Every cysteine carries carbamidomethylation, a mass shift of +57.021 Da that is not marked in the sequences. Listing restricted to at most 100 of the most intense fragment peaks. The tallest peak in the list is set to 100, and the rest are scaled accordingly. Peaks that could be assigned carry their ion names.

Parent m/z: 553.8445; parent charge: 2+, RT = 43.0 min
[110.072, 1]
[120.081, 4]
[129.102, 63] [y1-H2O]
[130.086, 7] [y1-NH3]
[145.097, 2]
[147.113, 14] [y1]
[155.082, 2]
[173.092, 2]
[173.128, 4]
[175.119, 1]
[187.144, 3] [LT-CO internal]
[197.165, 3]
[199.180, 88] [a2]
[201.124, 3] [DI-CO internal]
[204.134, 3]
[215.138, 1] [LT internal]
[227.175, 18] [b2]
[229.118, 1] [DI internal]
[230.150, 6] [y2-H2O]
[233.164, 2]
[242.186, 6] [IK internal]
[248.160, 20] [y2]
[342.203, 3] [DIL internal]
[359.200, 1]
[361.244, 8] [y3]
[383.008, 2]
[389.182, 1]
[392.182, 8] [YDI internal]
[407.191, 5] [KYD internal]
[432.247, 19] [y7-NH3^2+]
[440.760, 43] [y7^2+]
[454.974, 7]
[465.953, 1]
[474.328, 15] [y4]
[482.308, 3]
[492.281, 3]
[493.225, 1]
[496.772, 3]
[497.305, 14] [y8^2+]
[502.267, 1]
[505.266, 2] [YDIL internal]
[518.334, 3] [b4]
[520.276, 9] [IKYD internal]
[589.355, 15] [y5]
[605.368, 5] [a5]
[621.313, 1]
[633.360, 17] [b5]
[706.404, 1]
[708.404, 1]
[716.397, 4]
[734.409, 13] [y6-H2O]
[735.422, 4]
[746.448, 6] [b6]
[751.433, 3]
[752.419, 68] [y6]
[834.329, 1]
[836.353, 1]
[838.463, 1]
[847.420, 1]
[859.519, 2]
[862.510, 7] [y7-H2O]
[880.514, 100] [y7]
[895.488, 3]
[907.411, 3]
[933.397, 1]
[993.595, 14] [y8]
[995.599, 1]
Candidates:
1. IIKYDILTK, 99%
PTMs: none; Elemental formula: C53H91N11O14; Precursor error: -0.2 ppm; Bond coverage: 8 of 8; From protein: Beta,beta-carotene 15,15'-dioxygenase (BCO1, Q9HAY6); Protein's organism: Homo sapiens; Measured neutral mass: 1105.674 Da

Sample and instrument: Sampled organism(s): Homo sapiens. The digest was prepared with trypsin. Which fragmentation method? HCD.